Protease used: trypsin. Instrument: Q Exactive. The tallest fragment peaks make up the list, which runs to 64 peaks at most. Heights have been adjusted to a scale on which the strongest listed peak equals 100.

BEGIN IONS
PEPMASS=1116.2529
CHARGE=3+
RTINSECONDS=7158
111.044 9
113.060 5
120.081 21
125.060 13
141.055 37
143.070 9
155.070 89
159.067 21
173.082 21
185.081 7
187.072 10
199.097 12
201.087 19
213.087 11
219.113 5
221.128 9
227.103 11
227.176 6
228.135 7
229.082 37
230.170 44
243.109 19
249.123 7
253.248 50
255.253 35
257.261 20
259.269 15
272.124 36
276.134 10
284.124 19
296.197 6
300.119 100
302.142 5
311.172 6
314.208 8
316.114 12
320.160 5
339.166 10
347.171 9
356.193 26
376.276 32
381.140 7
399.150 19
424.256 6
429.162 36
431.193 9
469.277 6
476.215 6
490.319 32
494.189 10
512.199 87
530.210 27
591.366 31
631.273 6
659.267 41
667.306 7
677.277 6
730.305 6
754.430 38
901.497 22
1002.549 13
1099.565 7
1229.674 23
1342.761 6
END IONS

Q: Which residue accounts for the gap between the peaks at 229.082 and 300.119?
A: Delta = 71.037; match: alanine (A) (residue mass 71.037).

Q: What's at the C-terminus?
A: K, that is, lysine.

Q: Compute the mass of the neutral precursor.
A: With 1.00728 as the proton mass, (m/z − 1.00728) × 3 = 3345.737 Da.

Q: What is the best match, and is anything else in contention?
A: (ac)-ADAETFAFQAEINQLLSLIINTFYTNK(tmt)
Estimated confidence: 99%
Not ruled out: none found

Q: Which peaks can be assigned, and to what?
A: 300.119: b3, 512.199: b5-H2O, 230.170: intact tag, 659.267: b6-H2O, 754.430: y4, 229.082: b2, 272.124: a3, 429.162: b4, 490.319: y2, 376.276: y1, 591.366: y3, 530.210: b5, 356.193: internal-INQ, 1229.674: y8, 901.497: y5, 120.081: imm F, 243.109: internal-NQ, 201.087: a2, 1002.549: y6, 316.114: internal-DAE, 187.072: internal-DA, 276.134: internal-FQ, 221.128: internal-TF-CO, 347.171: internal-AFQ, 314.208: internal-LLS, 228.135: internal-IN, 1099.565: y7-NH3, 249.123: internal-TF, 476.215: internal-FQAE, 1342.761: y9, 296.197: internal-LLS-H2O, 227.176: internal-LL, 469.277: internal-INQL, 730.305: b7-H2O, 677.277: b6, 219.113: internal-FA, 320.160: internal-TFA

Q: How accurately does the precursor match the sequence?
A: The mass error is +1.0 ppm, as the calculated m/z is 1116.2518.

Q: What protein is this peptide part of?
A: Heat shock protein 83 (KIW84_033455, A0A9D4Y1D3, Pisum sativum), residues 2 to 28.